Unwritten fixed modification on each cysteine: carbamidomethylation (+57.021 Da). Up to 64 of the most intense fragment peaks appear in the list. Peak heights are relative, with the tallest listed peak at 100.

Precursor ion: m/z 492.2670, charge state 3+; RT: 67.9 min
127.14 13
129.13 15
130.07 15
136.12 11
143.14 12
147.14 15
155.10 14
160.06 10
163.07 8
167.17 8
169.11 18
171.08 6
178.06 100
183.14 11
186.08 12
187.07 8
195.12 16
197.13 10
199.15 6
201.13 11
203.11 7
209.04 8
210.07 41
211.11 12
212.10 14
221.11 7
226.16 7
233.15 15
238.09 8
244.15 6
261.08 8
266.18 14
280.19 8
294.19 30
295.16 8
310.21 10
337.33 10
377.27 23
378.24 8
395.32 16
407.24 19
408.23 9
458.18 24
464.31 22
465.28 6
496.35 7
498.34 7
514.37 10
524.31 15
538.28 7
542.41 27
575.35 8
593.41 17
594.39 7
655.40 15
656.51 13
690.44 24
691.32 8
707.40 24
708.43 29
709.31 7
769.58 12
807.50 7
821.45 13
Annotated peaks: 707.40 -> y6; 464.31 -> y4; 407.24 -> y3; 593.41 -> y5; 147.14 -> y1; 655.40 -> b6; 130.07 -> y1-NH3; 129.13 -> y1-H2O; 183.14 -> a2; 136.12 -> imm Y; 310.21 -> y2; 280.19 -> a3; 594.39 -> y5 isotope; 465.28 -> y4 isotope
Possible identities: {"IPPVTFINEGPYK": "probable"}
PTMs: none
Elemental formula: C71H107N15O19
Mass error: -5.1 ppm
Intensity explained: 21%
Bond coverage: 7 of 12
Measured neutral mass: 1473.779 Da

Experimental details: Proteins were subjected to digestion with trypsin. Fragmentation used: HCD. Expect fragment mass errors of up to 0.5 m/z.